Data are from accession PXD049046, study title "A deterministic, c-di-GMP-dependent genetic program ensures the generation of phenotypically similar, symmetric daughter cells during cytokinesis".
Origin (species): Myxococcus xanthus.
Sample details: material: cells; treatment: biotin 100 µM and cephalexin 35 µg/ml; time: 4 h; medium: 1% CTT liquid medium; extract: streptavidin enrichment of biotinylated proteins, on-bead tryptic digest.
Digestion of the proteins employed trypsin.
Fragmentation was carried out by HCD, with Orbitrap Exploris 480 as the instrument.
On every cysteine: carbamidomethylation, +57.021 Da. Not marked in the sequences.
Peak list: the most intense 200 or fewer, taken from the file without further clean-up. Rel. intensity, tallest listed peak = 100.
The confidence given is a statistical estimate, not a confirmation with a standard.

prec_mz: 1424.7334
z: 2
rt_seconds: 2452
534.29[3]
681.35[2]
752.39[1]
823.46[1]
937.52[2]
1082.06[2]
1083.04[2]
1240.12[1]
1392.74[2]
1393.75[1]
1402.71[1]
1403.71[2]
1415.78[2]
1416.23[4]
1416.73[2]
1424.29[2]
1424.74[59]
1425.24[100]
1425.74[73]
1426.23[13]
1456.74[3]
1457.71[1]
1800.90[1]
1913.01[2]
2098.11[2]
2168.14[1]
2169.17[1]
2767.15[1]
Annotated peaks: {"534.29": "y6", "681.35": "y7", "752.39": "y8", "1082.06": "y21^2", "1392.74": "y14", "1393.75": "y14 M+1", "1416.23": "parent-NH3^2", "1416.73": "parent-NH3^2 M+1", "1424.74": "parent^2", "1425.24": "parent^2 M+1", "1425.74": "parent^2 M+2", "1426.23": "parent^2 M+3", "1456.74": "b14", "2168.14": "b21"}
Sequences that fit: {"TLGVSLDETTRPADVEDILAAFATGTGK": 0.60}
Neutral mass: 2847.452 Da